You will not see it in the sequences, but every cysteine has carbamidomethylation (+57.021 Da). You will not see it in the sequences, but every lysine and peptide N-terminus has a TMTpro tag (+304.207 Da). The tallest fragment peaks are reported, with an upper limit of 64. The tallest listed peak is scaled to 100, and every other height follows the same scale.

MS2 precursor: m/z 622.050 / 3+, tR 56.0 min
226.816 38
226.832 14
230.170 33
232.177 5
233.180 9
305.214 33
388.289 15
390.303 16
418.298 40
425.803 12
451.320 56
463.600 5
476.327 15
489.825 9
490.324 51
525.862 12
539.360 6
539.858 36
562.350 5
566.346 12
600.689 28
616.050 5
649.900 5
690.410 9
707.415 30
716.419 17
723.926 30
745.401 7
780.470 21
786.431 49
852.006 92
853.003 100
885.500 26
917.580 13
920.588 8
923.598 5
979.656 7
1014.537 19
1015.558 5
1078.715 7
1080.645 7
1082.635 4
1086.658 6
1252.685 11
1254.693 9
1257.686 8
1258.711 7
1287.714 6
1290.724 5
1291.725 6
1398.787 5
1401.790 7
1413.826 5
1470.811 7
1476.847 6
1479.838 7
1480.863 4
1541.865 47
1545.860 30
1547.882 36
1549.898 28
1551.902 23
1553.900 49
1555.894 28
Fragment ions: 451.320 y1 | 566.346 y2 | 786.431 y4 | 885.500 y5 | 1014.537 y6 | 723.926 y7^2+ | 418.298 b1 | 425.803 b2^2+ | 490.324 b3^2+ | 1078.715 b4 | 539.858 b4^2+ | 649.900 b6^2+ | 1413.826 b7 | 707.415 b7^2+ | 390.303 a1 | 616.050 p-18^3+ | 305.214 whole tag
First choice: IKEVYGDK
Estimated probability: 99%
Elemental formula: C67[13C]21H145N13[15N]6O23
Explained intensity: 34%
Protein match: Uncharacterized protein (Bd0334, Q6MQW8)
Protein positions: 124-131
Organism: Bdellovibrio bacteriovorus

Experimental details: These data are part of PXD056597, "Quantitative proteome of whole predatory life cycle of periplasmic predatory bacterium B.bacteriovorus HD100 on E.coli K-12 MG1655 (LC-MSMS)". The sample analysed here came from Bdellovibrio bacteriovorus HD100. Experimental condition: strain: HD100 and K-12 MG1655; material: cell pellet; genotype: wild type; medium: Ca/HEPES buffer. The peptides result from digestion with trypsin. The mass spectrometer used for acquisition was Orbitrap Fusion Lumos.